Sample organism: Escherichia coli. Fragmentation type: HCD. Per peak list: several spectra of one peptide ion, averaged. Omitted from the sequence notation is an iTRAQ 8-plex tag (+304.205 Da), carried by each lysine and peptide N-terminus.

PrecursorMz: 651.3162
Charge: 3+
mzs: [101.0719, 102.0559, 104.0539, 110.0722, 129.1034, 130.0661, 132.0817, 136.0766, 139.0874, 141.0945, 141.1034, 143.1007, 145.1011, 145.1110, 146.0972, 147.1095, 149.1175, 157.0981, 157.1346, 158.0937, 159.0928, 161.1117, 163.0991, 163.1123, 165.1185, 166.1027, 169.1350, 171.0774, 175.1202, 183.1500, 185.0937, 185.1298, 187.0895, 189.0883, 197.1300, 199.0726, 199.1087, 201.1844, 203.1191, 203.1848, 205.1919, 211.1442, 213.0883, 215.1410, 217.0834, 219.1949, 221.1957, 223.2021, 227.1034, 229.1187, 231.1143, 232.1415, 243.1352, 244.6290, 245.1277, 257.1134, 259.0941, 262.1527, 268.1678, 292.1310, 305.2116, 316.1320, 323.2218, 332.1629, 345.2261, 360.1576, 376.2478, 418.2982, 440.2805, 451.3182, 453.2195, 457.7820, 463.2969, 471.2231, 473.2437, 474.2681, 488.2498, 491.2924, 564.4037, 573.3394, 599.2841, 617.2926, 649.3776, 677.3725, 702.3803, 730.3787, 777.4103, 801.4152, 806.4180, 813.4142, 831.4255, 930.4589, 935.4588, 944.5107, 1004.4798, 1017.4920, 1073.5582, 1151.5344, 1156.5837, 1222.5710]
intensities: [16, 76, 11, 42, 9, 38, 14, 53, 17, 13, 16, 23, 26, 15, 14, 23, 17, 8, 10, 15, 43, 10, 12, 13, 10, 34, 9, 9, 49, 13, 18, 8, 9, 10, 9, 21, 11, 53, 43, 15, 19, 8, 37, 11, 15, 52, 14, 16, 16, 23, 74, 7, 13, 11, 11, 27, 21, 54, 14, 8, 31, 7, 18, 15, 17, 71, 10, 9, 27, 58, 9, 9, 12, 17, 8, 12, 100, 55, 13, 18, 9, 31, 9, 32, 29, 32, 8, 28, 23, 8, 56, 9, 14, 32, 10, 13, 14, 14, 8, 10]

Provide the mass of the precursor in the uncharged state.
The neutral mass is 1950.927 Da, from (m/z − 1.00728) × 3.

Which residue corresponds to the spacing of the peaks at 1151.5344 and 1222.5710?
Observed difference: 71.0366. Matching residue: alanine (A). Residue mass: 71.0371.

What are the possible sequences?
1) WWEESEALEPESR - 99%

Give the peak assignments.
- 488.2498: y4+
- 102.0559: immonium E
- 491.2924: b1+
- 262.1527: y2+
- 175.1202: y1+
- 159.0928: immonium W
- 730.3787: y6+
- 677.3725: b2+
- 305.2116: intact tag
- 617.2926: y5+
- 801.4152: y7+
- 806.4180: b3+
- 471.2231: y4-NH3+
- 158.0937: y1-NH3+
- 935.4588: b4+
- 1151.5344: b6+
- 1017.4920: y9+
- 463.2969: a1+
- 245.1277: y2-NH3+
- 244.6290: y4++
- 1004.4798: b5-H2O+
- 1222.5710: b7+
- 930.4589: y8+
- 649.3776: a2+
- 599.2841: y5-H2O+

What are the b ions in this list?
b1, b2, b3, b4, b6 and b7.

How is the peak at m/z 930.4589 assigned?
What appears at m/z 930.4589 is y8+, namely the last 8 residues (EALEPESR), charge 1+.